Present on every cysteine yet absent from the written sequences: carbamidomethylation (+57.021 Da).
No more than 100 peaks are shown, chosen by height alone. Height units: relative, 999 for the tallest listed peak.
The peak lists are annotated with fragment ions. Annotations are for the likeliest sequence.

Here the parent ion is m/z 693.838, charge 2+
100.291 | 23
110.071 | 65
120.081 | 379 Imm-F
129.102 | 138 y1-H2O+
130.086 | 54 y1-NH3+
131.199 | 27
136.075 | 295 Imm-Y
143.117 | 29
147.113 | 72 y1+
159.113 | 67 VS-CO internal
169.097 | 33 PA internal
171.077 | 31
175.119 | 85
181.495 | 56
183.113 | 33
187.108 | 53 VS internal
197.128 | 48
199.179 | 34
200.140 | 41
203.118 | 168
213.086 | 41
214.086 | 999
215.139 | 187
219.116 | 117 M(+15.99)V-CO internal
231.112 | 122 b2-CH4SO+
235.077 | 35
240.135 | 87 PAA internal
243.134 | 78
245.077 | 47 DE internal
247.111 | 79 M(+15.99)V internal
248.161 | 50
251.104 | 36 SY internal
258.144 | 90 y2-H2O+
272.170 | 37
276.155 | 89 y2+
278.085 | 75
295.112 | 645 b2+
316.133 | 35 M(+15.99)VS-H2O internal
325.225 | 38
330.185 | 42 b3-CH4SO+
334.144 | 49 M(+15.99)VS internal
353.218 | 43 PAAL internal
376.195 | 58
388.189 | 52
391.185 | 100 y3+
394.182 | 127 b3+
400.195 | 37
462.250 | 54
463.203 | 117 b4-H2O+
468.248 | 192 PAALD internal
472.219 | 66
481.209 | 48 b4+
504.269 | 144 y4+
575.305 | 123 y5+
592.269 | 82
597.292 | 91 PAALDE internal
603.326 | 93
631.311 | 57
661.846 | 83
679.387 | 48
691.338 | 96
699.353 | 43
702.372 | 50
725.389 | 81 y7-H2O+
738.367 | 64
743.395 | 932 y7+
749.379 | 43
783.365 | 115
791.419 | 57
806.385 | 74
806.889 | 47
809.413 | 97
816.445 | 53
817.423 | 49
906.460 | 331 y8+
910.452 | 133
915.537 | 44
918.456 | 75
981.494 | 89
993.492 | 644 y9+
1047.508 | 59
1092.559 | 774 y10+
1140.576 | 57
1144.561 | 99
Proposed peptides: {"FM(+15.99)VSYPAALDEK": "99%"}
PTMs: oxidation on M2
Theoretical neutral mass: 1385.6537 Da
Species: Toxoplasma gondii
Neutral mass: 1385.661 Da
Residues whose order the peaks leave open: F1-M2, P6-A7

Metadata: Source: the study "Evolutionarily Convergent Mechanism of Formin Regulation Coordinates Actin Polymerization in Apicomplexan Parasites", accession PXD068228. The sample comes from Toxoplasma gondii ME49. Sample details: strain: ME49; extract: in-gel tryptic digest. Enzymatic digestion was performed using trypsin. Measurements were performed with Orbitrap Eclipse as the instrument.